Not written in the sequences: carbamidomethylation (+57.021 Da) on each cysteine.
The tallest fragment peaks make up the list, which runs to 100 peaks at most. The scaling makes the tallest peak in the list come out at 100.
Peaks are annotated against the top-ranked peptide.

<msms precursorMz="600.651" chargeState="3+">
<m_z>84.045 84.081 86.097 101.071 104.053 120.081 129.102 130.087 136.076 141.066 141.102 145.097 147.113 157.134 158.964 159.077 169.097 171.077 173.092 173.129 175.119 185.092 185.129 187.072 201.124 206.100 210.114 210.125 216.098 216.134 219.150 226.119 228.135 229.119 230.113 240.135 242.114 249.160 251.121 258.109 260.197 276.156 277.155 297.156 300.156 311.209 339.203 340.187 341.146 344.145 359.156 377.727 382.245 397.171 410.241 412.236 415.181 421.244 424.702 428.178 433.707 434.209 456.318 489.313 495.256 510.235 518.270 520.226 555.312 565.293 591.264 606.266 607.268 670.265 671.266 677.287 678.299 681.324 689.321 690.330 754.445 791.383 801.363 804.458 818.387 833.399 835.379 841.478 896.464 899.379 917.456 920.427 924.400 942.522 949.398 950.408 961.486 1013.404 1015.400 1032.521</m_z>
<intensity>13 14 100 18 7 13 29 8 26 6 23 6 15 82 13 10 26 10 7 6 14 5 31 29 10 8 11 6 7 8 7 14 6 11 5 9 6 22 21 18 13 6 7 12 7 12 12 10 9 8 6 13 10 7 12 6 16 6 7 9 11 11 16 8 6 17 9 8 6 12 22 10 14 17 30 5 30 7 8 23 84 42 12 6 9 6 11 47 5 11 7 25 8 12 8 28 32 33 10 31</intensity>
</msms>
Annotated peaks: y1 at 147.11, y2 at 276.16, y4 at 520.23, y5 at 591.26, y6 at 690.33, y7 at 818.39, y8 at 917.46, b2 at 216.13, b5 at 555.31, y1-18 at 129.10, y1-17 at 130.09, y7-17 at 801.36, imm. E-18 at 84.05, imm. K-17 at 84.08, imm. L/I at 86.10, imm. Q at 101.07
Proposed peptide: SKPIEISQVQVADEEK
Reliability: 90%
Mods: none; Chemical formula: C77H130N20O29; Calculated monoisotopic mass: 1798.9313 Da; Intensity explained: 19%; Protein match: succinate dehydrogenase (sdhA, A0A060HMQ1); Precursor neutral mass: 1798.931 Da; Order taken from the database: S1-K2, P3-E5, I6-Q8, D13-E14

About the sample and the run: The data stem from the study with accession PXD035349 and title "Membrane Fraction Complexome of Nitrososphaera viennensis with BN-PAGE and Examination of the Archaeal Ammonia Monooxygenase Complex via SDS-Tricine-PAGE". The sample was prepared from Nitrososphaera viennensis EN76. Conditions of this sample: strain: EN76; material: membrane fraction; medium: freshwater medium with ammonium chloride and pyruvate; setting: continuous bioreactor culture; extract: n-dodecyl-beta-D-maltoside solubilised membrane proteins, gel bands. Enzymatic digestion was performed using trypsin. The mass spectrometer used for acquisition was Q Exactive HF. Where isotope peaks gave a fragment's charge, it was converted to its singly charged m/z.